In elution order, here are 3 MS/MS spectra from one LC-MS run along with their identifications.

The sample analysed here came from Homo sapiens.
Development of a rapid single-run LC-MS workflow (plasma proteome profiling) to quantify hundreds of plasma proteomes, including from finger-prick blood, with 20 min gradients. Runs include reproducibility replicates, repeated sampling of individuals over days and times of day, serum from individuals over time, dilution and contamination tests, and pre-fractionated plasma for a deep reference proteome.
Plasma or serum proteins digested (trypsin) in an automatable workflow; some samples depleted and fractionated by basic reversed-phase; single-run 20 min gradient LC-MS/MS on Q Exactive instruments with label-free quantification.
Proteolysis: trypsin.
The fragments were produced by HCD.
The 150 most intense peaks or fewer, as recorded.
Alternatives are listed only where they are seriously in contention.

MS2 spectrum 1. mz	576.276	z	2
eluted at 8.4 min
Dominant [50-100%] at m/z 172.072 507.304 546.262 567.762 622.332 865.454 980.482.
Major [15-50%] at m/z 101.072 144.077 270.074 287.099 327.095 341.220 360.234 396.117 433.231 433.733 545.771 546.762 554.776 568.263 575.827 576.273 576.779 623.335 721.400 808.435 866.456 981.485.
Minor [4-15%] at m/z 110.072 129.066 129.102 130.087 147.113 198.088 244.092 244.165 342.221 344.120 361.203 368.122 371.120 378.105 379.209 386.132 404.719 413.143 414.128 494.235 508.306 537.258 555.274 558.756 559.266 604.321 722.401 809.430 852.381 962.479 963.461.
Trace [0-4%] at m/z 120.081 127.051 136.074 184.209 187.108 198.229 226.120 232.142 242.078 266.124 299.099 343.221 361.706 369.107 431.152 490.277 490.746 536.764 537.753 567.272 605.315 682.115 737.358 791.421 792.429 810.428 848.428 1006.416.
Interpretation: [Carbamyl]-QDGSVDFGRK
Confidence in the match: firm
Not ruled out: none in contention
Interpreted peaks: 101.072 imm. Q, 120.081 imm. F, 129.102 y1-18, 130.087 y1-17, 144.077 a1, 147.113 y1, 172.072 b1, 187.108 int. SV, 270.074 b2-17, 287.099 b2, 327.095 b3-17, 344.120 b3, 360.234 y3, 361.203 y6^2+, 361.706 y6^2+ M+1, 404.719 y7^2+, 413.143 b4-18, 414.128 b4-17, 431.152 b4, 433.231 y8^2+, 433.733 y8^2+ M+1, 490.277 y4-17, 490.746 y9^2+, 507.304 y4, 508.306 y4 M+1, 567.272 parent-18^2+, 567.762 parent-17^2+, 568.263 parent-17^2+ M+1, 576.273 parent^2+, 576.779 parent^2+ M+1, 604.321 y5-18, 622.332 y5, 623.335 y5 M+1, 721.400 y6, 722.401 y6 M+1, 808.435 y7, 848.428 y8-17, 865.454 y8, 866.456 y8 M+1, 962.479 y9-18, 963.461 y9-17, 980.482 y9, 981.485 y9 M+1

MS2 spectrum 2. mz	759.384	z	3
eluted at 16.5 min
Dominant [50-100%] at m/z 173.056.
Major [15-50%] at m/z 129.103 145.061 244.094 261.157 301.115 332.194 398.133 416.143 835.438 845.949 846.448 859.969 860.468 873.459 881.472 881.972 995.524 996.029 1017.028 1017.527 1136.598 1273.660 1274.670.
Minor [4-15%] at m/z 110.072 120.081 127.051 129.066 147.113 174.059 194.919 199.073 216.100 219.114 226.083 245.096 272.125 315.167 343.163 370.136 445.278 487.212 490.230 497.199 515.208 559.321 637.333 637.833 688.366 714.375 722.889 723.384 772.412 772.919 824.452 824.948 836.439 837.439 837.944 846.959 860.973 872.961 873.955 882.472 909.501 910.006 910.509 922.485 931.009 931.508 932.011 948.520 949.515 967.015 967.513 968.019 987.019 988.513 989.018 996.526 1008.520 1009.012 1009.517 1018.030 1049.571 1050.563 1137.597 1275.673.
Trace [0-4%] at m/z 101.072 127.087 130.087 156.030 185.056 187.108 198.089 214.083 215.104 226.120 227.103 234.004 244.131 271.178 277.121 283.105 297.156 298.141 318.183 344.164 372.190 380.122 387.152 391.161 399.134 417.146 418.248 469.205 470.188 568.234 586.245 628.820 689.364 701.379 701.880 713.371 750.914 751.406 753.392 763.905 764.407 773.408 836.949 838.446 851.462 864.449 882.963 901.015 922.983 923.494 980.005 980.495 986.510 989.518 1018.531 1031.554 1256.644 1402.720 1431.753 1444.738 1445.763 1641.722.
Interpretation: DGAGDVAFVK[Carbamyl]HSTIFENLANK
Confidence in the match: firm
Not ruled out: none in contention
Interpreted peaks: 101.072 int. GA-28, 110.072 imm. H, 120.081 imm. F, 129.066 int. GA, 129.103 y1-18, 130.087 y1-17, 145.061 a2, 147.113 y1, 173.056 b2, 174.059 b2 M+1, 187.108 int. DV-28, 215.104 int. DV, 216.100 a3, 219.114 int. AF, 226.083 b3-18, 244.094 b3, 244.131 y2-17, 245.096 b3 M+1, 261.157 y2, 271.178 int. VK[Carbamyl], 272.125 int. GDV, 277.121 int. FE, 283.105 b4-18, 301.115 b4, 315.167 y3-17, 318.183 int. VAF, 332.194 y3, 343.163 int. AGDV, 344.164 int. AGDV M+1, 391.161 int. FEN, 398.133 b5-18, 399.134 b5-18 M+1, 416.143 b5, 417.146 b5 M+1, 418.248 int. FVK[Carbamyl], 445.278 y4, 487.212 a6, 497.199 b6-18, 515.208 b6, 559.321 y5, 568.234 b7-18, 586.245 b7, 628.820 y11-17^2+, 637.333 y11^2+, 637.833 y11^2+ M+1, 688.366 y6, 689.364 y6 M+1, 714.375 y12-17^2+, 722.889 y12^2+, 723.384 y12^2+ M+1, 763.905 y13-17^2+, 764.407 y13-17^2+ M+1, 772.412 y13^2+, 772.919 y13^2+ M+1, 835.438 y7, 836.439 y7 M+1, 837.439 y14-17^2+, 837.944 y14-17^2+ M+1, 838.446 y14-17^2+ M+2, 845.949 y14^2+, 846.448 y14^2+ M+1, 872.961 y15-17^2+, 873.459 y15-17^2+ M+1, 873.955 y15-17^2+ M+2, 881.472 y15^2+, 881.972 y15^2+ M+1, 882.472 y15^2+ M+2, 922.485 y16-17^2+, 922.983 y16-17^2+ M+1, 931.009 y16^2+, 931.508 y16^2+ M+1, 932.011 y16^2+ M+2, 948.520 y8, 949.515 y8 M+1, 980.005 y17-17^2+, 988.513 y17^2+, 989.018 y17^2+ M+1, 989.518 y17^2+ M+2, 1008.520 y18-17^2+, 1009.012 y18-17^2+ M+1, 1009.517 y18-17^2+ M+2, 1017.028 y18^2+, 1017.527 y18^2+ M+1, 1018.030 y18^2+ M+2, 1018.531 y18^2+ M+3, 1031.554 y9-18, 1049.571 y9, 1136.598 y10, 1137.597 y10 M+1, 1256.644 y11-17, 1273.660 y11, 1274.670 y11 M+1, 1275.673 y11 M+2

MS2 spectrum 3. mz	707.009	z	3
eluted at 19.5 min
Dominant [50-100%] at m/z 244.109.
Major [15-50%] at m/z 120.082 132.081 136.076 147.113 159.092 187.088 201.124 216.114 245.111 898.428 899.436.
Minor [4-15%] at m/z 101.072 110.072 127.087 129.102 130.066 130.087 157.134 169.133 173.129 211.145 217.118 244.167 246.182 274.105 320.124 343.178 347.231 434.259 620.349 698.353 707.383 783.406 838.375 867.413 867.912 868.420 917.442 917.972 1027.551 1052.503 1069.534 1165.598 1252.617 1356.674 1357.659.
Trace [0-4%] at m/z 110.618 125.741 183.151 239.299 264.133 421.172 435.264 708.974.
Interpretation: GWVTDGFSSLK[Carbamyl]DYWSTVK
Confidence in the match: firm
Not ruled out: none in contention
Interpreted peaks: 120.082 imm. F, 129.102 y1-18, 130.087 y1-17, 136.076 imm. Y, 147.113 y1, 159.092 imm. W, 173.129 int. VT-28, 201.124 int. VT, 216.114 a2, 217.118 a2 M+1, 244.109 b2, 245.111 b2 M+1, 246.182 y2, 274.105 int. TDG, 320.124 int. DGF, 343.178 b3, 347.231 y3, 421.172 int. TDGF, 434.259 y4, 435.264 y4 M+1, 620.349 y5, 783.406 y6, 898.428 y7, 899.436 y7 M+1, 1052.503 y8-17, 1069.534 y8, 1165.598 y9-17, 1252.617 y10-17, 1356.674 y11